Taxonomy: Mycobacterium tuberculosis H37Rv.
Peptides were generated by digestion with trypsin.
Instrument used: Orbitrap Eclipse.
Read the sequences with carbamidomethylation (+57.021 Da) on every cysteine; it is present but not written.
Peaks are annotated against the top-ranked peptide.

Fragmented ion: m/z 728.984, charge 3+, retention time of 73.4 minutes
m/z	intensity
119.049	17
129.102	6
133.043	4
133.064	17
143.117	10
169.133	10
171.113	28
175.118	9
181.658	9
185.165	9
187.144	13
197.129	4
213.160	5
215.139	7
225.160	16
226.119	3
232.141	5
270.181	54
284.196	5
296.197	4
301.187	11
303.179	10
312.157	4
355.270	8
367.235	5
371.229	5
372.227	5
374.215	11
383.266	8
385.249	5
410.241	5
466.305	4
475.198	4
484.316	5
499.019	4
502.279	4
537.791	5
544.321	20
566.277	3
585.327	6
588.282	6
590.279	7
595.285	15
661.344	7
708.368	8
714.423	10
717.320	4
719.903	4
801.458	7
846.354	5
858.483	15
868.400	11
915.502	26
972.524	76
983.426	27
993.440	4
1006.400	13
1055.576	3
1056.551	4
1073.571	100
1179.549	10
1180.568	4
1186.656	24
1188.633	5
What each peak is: 175.118 is y1 +R, 303.179 is y3 +GA, 595.285 is y5 +YE, 708.368 is y6 +I, 868.400 is y7 +C, 983.426 is y8 +D, 1179.549 is y10 +PV, 590.279 is y10 2+, 475.198 is b4, 588.282 is b5 +I, 717.320 is b6 +E, 1006.400 is b8 +EC, 226.119 is b2-H2O, 133.043 is imm(C(cam))
Proposed peptides: {"DKACIEECPVDCIYEGAR": "99%"}
Chemical formula: C89H141N25O33S3 | Explained intensity: 17% | Bonds covered: 10 of 17 | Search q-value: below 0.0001 | Taxon: Mycobacterium tuberculosis | Measured neutral mass: 2183.930 Da | Order taken from the database: D1-C4, E7-C8, P9-V10, Y14-E15, G16-A17
Likely also present: VAVITGGGSGIGLAAGR (2+, m/z 728.42): 171.113 is b2, 232.141 is y2, 270.181 is b3, 374.215 is y4, 383.266 is b4, 484.316 is b5, 544.321 is y6, 714.423 is y8, 801.458 is y9, 858.483 is y10, 915.502 is y11, 972.524 is y12, 1073.571 is y13, 1186.656 is y14